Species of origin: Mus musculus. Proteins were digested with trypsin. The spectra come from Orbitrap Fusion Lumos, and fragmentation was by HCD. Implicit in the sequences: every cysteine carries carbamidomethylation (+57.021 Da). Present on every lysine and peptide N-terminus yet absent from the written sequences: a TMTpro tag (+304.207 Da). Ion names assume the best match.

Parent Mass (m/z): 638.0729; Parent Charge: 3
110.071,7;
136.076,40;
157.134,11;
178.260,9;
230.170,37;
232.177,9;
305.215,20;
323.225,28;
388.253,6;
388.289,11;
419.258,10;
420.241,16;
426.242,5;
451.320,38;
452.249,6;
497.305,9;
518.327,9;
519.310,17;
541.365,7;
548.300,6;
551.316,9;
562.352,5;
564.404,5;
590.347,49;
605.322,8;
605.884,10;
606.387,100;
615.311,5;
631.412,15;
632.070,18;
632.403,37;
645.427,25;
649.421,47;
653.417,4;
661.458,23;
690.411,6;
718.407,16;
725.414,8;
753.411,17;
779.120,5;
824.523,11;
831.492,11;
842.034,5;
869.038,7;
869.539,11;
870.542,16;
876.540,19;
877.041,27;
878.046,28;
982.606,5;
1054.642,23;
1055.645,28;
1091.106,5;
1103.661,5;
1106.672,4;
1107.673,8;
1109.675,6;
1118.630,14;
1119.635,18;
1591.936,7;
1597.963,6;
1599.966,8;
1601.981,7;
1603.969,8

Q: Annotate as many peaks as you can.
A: 451.32 -> y1 | 649.42 -> y3 | 541.37 -> y4++ | 419.26 -> b1 | 548.30 -> b2 | 605.32 -> b3 | 718.41 -> b4 | 831.49 -> b5 | 632.40 -> b6++ | 631.41 -> y3-H2O | 690.41 -> a4 | 632.07 -> precursor-H2O+++ | 305.22 -> tag ion

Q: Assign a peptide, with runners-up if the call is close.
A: NEGIIKPTK (99%)

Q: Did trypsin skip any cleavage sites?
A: None were missed.

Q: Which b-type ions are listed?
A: b1, b2, b3, b4, b5 and b6.

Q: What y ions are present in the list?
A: y1, y3 and y4.

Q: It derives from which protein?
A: Cadherin-5 (Cdh5, P55284), residues 313 to 321.